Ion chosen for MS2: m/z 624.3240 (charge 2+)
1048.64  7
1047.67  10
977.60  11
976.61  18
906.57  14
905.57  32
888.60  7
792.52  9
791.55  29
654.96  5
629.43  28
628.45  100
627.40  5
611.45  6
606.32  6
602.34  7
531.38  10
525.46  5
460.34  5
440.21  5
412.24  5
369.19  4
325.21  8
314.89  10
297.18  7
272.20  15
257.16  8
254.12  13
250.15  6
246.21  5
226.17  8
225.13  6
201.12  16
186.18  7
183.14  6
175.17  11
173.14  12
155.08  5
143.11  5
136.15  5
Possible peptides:
1) EAAANYPATLAR (prob. 99%)
Modified residues: none
Theoretical neutral mass: 1246.6306 Da
Error: +2.3 ppm
Intensity explained: 83%
Bonds covered: 9 of 11
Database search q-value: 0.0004
Protein match: Phytoene synthase (Tb11.01.1660, Q383T9)
Protein positions: 143-154
Protein's organism: Trypanosoma brucei
Neutral mass: 1246.633 Da
Order taken from the database: E1-A2, T9-L10
Fragment annotation:
175.17 y1
246.21 y2
460.34 y4
531.38 y5
628.45 y6
314.89 y6++
791.55 y7
905.57 y8
976.61 y9
1047.67 y10
201.12 b2
272.20 b3
611.45 y6-NH3
888.60 y8-NH3
183.14 b2-H2O
254.12 b3-H2O
325.21 b4-H2O
440.21 b5-NH3
602.34 b6-H2O
173.14 a2
136.15 Y immonium
629.43 y6 isotope
792.52 y7 isotope
906.57 y8 isotope
977.60 y9 isotope
1048.64 y10 isotope

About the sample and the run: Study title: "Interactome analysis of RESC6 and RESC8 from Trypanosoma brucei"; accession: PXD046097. Taxon: Trypanosoma brucei. Sample conditions: strain: procyclic form 29-13; material: mitochondrial extract; extract: streptavidin pulldown of biotinylated proteins; genotype: RESC8-TurboID, RESC14 RNAi. Proteolysis was carried out with trypsin. Spectra were recorded on Orbitrap Fusion Lumos using HCD fragmentation. Fragment tolerance: 0.5 m/z.